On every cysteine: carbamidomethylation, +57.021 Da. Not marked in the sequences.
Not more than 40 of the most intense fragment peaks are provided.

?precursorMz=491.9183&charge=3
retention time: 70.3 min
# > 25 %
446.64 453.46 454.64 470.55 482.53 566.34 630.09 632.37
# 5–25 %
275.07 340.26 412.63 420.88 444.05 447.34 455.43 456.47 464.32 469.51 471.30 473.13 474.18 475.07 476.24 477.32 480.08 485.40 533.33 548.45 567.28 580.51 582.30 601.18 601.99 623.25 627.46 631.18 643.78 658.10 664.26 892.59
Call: HM[Oxidation]ALLPYVKEEQ 99%
PTMs: oxidation on M2
Formula: C66H104N16O20S
Precursor error: -0.2 ppm
Bonds covered: 5 of 11
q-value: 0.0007
Organism: Staphylococcus aureus
Neutral mass: 1472.733 Da
Assignments:
| m/z | ion |
|---|---|
| 340.26 | b6++ |
| 412.63 | b7-H2O++ |
| 446.64 | y7++ |
| 533.33 | y4 |
| 582.30 | b5 |
| 632.37 | y5 |
| 664.26 | b11++ |
| 892.59 | y7 |

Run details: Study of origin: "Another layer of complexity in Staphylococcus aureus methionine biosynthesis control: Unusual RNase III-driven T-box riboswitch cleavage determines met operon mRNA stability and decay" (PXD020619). Sample from Staphylococcus aureus subsp. aureus str. Newman. Sample details: strain: Newman; material: cells; medium: chemically defined medium without methionine; treatment: methionine addition after methionine deprivation; dose: 10 mM methionine; time: 60 min after methionine addition; method: Orbitrap Elite, label-free. Cleaved with trypsin. Acquired with CID fragmentation. MS2 resolution: low (0.5 m/z tolerance).